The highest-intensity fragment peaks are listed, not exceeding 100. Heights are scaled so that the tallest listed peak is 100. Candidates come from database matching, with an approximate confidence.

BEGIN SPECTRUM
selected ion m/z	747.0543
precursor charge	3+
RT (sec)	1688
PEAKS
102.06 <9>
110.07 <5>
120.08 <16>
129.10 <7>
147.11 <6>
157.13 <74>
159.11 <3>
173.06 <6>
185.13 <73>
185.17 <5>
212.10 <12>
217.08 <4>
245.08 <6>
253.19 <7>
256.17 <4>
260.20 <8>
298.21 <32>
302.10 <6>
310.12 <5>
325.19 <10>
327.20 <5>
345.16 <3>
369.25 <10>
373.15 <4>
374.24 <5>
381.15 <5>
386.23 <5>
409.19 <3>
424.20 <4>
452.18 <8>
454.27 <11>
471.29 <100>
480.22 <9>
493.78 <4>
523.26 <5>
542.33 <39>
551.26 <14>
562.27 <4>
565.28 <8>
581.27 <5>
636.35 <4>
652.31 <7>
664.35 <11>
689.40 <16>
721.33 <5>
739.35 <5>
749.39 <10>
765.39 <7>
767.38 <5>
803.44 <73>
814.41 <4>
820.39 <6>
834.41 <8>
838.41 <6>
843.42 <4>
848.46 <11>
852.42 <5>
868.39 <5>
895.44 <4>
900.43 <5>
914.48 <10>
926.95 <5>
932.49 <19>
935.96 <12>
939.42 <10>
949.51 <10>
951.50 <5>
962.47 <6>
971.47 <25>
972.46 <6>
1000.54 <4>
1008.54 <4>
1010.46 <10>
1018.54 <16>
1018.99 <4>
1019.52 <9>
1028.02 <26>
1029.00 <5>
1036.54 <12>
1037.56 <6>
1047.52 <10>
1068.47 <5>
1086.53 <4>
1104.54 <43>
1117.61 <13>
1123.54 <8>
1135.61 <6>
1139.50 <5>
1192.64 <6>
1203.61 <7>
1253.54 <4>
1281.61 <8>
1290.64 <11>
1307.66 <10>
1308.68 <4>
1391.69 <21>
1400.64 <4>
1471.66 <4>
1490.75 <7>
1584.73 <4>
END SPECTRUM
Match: ALLAADGHVTSVGDEGGFAPNLK
Assignment confidence: very strong
Calculated monoisotopic mass: 2238.1281 Da
Matched intensity: 75%
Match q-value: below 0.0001
Protein: Enolase (eno, Q72F92)
Protein positions: 191-213
Observed mass: 2238.141 Da
Fragment matches: immonium E (102.06); immonium H (110.07); immonium F (120.08); y1-H2O (129.10); y1 (147.11); a2 (157.13); int(DG) (173.06); b2 (185.13); int(PN) (212.10); int(DE-CO) (217.08); int(DE) (245.08); int(LAA) (256.17); y2 (260.20); b3 (298.21); int(GDE) (302.10); int(DGH) (310.12); int(PNL) (325.19); b4 (369.25); y3 (374.24); int(DGHV) (409.19); y4-NH3 (454.27); y4 (471.29); y5 (542.33); y6 (689.40); b8 (749.39); y8 (803.44); y16++ (814.41); y17-NH3++ (834.41); b9 (848.46); y18++ (900.43); y9-H2O (914.48); y19-H2O++ (926.95); y9 (932.49); y19++ (935.96); b10 (949.51); y20-H2O++ (962.47); y20++ (971.47); b11-H2O (1018.54); y21++ (1028.02); b11 (1036.54); y10 (1047.52); y11-H2O (1086.53); y11 (1104.54); b12-H2O (1117.61); b12 (1135.61); b13 (1192.64); y12 (1203.61); y13 (1290.64); b14 (1307.66); y14 (1391.69); y15 (1490.75)

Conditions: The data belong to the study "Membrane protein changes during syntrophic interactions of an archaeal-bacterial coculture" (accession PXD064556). The study's record names Nitratidesulfovibrio vulgaris str. Hildenborough and Methanococcus maripaludis S2. Digestion of the proteins employed trypsin. Fragment spectra were generated by HCD and measured on Orbitrap Exploris 480.